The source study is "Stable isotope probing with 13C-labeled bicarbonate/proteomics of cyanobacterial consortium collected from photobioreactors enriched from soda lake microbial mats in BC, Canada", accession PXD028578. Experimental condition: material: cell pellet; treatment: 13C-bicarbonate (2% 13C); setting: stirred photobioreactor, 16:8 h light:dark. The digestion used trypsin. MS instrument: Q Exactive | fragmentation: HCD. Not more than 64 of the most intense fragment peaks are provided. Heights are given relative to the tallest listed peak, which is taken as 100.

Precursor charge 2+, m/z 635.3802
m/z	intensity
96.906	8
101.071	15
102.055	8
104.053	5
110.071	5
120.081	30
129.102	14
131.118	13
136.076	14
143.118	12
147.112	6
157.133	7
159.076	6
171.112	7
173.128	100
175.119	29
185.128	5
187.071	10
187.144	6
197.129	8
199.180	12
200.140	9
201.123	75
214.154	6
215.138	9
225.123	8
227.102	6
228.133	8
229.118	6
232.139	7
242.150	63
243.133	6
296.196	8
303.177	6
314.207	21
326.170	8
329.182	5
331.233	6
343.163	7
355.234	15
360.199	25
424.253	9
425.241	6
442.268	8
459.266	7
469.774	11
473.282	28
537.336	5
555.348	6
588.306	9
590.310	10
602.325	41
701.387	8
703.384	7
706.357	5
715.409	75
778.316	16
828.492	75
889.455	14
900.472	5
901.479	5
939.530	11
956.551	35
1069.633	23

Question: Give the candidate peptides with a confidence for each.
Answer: SILQLIELGQR
Confidence: 0.99
Runners-up: -

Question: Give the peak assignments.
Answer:
ion	m/z
Imm-Q	101.071
Imm-E	102.055
internal LG-CO	143.118
internal LG	171.112
a2	173.128
y1	175.119
b2	201.123
internal LQ-CO	214.154
internal IE-CO	215.138
internal IE-H2O	225.123
internal LQ	242.150
internal IE	243.133
b3-H2O	296.196
y2	303.177
b3	314.207
internal ILQ	355.234
y3	360.199
b4-H2O	424.253
b4-NH3	425.241
b4	442.268
y8-H2O²⁺	469.774
y4	473.282
b5-H2O	537.336
b5	555.348
y5	602.325
y6	715.409
y7	828.492
y8-NH3	939.530
y8	956.551
y9	1069.633

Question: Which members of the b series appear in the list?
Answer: b2, b3, b4 and b5.